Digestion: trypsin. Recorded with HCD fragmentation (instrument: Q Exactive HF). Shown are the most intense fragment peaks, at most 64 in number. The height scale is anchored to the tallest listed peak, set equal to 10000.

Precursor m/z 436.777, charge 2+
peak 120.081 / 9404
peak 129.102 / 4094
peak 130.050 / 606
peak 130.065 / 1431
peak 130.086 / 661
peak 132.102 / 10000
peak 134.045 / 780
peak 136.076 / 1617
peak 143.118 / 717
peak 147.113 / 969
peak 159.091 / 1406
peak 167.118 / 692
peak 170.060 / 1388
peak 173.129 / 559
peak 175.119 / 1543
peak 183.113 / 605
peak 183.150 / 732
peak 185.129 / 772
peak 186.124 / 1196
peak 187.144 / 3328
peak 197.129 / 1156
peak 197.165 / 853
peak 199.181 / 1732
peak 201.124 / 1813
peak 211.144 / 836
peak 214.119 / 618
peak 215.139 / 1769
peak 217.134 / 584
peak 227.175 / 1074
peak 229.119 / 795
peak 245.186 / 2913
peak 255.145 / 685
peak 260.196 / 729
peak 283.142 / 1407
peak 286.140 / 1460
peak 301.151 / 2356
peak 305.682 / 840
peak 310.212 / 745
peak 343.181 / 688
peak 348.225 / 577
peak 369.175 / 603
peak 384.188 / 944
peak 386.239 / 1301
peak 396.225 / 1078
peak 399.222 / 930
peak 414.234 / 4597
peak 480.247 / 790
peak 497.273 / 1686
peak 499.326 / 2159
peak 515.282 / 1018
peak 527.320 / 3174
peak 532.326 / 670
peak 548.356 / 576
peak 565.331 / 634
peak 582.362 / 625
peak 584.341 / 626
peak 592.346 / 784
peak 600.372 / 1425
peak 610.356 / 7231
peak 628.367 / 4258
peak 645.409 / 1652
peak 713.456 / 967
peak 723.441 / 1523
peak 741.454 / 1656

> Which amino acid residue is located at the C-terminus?
Leucine or isoleucine, symbol L/I.

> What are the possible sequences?
* KGDILTLL (almost certain, 99%)

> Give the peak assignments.
  132.10 y1
  610.36 b6-H2O
  414.23 b4
  628.37 b6
  527.32 b5
  245.19 y2
  301.15 b3
  499.33 a5
  741.45 b7
  723.44 b7-H2O
  286.14 int GDI
  600.37 a6
  283.14 b3-H2O
  386.24 a4
  186.12 b2
  396.23 b4-H2O
  227.18 y2-H2O
  713.46 a7
  399.22 int GDIL
  305.68 b6-H2O++

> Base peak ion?
Peak at m/z 132.102, assigned y1: the last residue (L), charge 1+.